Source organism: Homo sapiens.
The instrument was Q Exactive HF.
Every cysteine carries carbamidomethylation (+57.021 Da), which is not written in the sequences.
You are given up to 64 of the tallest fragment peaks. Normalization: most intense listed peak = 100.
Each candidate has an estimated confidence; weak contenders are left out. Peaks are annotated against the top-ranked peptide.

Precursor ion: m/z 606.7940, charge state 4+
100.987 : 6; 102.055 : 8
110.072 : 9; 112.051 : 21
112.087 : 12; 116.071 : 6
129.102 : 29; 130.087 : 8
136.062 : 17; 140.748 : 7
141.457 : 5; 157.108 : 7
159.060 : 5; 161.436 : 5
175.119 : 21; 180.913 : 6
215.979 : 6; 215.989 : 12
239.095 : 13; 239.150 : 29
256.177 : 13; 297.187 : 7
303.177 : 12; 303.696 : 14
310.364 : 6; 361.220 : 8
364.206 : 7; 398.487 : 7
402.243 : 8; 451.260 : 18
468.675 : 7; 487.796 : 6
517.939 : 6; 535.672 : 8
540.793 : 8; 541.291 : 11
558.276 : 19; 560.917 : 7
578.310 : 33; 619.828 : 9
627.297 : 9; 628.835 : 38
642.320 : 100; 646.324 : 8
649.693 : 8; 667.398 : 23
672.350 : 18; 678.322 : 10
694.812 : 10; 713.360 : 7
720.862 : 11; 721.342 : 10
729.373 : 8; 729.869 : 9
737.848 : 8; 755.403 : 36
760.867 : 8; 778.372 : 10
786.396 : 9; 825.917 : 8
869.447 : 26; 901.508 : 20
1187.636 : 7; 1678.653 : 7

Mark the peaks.
110.072 is H immonium; 112.087 is R-NH3 immonium; 157.108 is y1-H2O; 175.119 is y1; 239.150 is b2-NH3; 256.177 is b2; 303.177 is y2; 402.243 is y3; 451.260 is y7++; 578.310 is y10-H3PO4++; 627.297 is y10++; 628.835 is y11-H3PO4++; 642.320 is b6; 667.398 is y5; 672.350 is y12-H3PO4++; 721.342 is y12++; 729.373 is y13-H3PO4++; 729.869 is y13-H3PO4++ isotope; 755.403 is b7; 786.396 is y14-H3PO4++; 869.447 is b8; 901.508 is y7

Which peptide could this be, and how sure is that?
VRPSSDLNNSTGQS[+79.9663]PHHKVQR
Match probability: 0.99

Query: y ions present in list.
y1, y2, y3, y5, y7, y10 and y12.

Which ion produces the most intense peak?
Peak m/z 642.320 -> b6: the first 6 residues (VRPSSD), charge 1+.